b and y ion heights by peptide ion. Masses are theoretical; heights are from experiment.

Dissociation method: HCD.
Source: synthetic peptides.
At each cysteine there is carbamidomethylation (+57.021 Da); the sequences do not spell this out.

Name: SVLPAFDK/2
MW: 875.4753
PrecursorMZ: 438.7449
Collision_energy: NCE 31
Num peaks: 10
147.11 5 y1
187.11 60 b2
262.14 10 y2
289.15 22 y5^2
300.19 5 b3
345.69 7 y6^2
409.21 21 y3
480.25 14 y4
577.30 100 y5
690.38 54 y6

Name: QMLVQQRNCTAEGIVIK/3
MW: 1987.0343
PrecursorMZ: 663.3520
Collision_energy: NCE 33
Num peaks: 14
147.11 88 y1
260.11 31 b2
260.20 75 y2
359.27 32 y3
373.19 29 b3
529.37 22 y5
630.84 12 y11^2
658.41 11 y6
694.87 42 y12^2
729.45 25 y7
758.90 100 y13^2
808.43 64 y14^2
864.97 81 y15^2
930.50 29 y16^2

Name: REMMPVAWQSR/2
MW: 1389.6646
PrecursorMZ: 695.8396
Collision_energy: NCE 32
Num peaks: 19
175.12 94 y1
262.15 18 y2
286.15 24 b2
323.15 6 b5^2
390.21 6 y3
417.19 6 b3
501.24 6 b8^2
548.23 41 b4
576.29 12 y4
647.33 18 y5
744.35 41 b6
815.39 94 b7
843.45 100 y7
974.49 35 y8
1001.47 53 b8
1105.53 59 y9
1129.53 29 b9
1216.56 35 b10
1234.57 71 y10

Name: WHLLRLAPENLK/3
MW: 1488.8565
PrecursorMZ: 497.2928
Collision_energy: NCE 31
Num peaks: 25
147.11 29 y1
260.20 10 y2
300.67 4 y5^2
324.15 46 b2
353.71 4 b5^2
374.24 7 y3
410.25 3 b6^2
437.23 6 b3
445.77 11 b7^2
470.78 3 y8^2
494.30 2 b8^2
503.28 2 y4
527.32 20 y9^2
550.31 14 b4
558.82 10 b9^2
583.87 100 y10^2
600.34 21 y5
615.84 12 b10^2
652.40 69 y11^2
671.37 7 y6
672.38 8 b11^2
784.46 3 y7
890.54 6 b7
1116.63 1 b9
1230.67 2 b10

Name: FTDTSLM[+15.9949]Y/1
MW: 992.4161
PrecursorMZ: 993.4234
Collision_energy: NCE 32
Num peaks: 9
182.08 2 y1
249.12 32 b2
329.12 100 y2
364.15 28 b3
442.20 20 y3
529.23 5 y4
552.23 13 b5
665.31 11 b6
812.35 3 b7